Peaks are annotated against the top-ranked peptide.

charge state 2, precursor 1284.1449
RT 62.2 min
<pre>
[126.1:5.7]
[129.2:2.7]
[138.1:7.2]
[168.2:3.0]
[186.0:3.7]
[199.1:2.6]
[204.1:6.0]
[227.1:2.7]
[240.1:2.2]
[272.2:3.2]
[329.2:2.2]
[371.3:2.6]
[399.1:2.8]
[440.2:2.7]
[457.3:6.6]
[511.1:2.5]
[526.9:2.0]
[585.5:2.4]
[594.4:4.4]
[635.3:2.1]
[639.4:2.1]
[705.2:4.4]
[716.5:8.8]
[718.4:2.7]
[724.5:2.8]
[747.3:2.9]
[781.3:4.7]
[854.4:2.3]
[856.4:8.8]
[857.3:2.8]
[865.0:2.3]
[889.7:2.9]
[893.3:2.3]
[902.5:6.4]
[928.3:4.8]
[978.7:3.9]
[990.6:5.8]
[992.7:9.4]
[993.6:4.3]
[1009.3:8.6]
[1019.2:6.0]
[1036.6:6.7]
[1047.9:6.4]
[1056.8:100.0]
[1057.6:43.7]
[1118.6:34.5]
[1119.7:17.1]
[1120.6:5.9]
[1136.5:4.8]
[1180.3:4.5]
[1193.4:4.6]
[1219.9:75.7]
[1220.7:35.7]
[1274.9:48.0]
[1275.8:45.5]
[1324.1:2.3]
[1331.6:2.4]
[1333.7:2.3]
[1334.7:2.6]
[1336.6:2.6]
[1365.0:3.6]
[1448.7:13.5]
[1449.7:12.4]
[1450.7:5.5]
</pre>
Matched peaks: 457.3: y4, 585.5: y5, 716.5: y6, 902.5: y8, 1118.6: y10, 1056.8: y17^2+, 227.1: b2, 724.5: b6, 1333.7: b10, 1448.7: b11, 129.2: y1-H2O, 199.1: a2, 1274.9: p-H2O^2+, 1119.7: y10 M+1, 1449.7: b11 M+1
Rank 1: ILIDIREYWMDSEGEMKPGRK as its M+1 isotope, 0.99
Calculated mass: 2565.2720 Da
Matched intensity: 41%
Bond coverage: 9 of 20
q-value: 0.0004
Protein match: Activated RNA polymerase II transcriptional coactivator p15 (Sub1, P11031)
Precursor neutral mass: 2566.275 Da (M+1 peak)
Residues whose order the peaks leave open: I3-D4, I5-R6, E7-M10, S12-E13, G14-E15, P18-K21

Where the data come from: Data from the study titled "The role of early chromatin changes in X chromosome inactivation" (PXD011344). Source species: Mus musculus. Sample details: strain: TX1072 female embryonic stem cell line or derived clone; material: embryonic stem cell nuclear extract; extract: anti-FLAG immunoprecipitation, on-bead digest. Digestion protease: trypsin. Fragmentation: HCD; instrument: Orbitrap Fusion. Fragment masses are of low resolution, good to about 0.5 m/z.